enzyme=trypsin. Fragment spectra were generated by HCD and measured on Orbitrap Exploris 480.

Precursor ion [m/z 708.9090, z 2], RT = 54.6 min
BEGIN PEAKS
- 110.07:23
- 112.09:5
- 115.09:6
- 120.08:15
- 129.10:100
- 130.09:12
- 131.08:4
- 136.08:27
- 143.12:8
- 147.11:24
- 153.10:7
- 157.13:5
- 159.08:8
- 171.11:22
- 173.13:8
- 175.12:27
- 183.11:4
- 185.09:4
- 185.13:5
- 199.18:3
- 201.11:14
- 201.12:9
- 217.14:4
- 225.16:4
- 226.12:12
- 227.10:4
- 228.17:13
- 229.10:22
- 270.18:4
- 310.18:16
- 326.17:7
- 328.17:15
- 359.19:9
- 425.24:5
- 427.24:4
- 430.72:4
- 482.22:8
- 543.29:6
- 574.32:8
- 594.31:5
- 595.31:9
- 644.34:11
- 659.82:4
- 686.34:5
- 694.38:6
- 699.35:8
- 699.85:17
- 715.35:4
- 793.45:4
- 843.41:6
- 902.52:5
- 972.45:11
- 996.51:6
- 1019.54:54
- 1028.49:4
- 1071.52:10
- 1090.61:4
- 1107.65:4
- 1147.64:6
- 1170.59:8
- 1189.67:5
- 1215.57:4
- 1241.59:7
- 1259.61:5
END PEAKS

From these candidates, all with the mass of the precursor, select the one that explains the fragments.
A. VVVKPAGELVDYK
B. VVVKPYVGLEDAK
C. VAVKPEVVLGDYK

Option C.

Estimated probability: 99%
Fragment annotation:
- y1-H2O, 129.10
- y1-NH3, 130.09
- imm. Y, 136.08
- a2, 143.12
- y1, 147.11
- b2-H2O, 153.10
- b2, 171.11
- b3, 270.18
- y2, 310.18
- internal PEV, 326.17
- internal PEVV, 425.24
- y4, 482.22
- y10++, 574.32
- y5, 595.31
- y6, 694.38
- y7, 793.45
- y9, 1019.54
- b11-NH3, 1090.61
- b11, 1107.65
- y10, 1147.64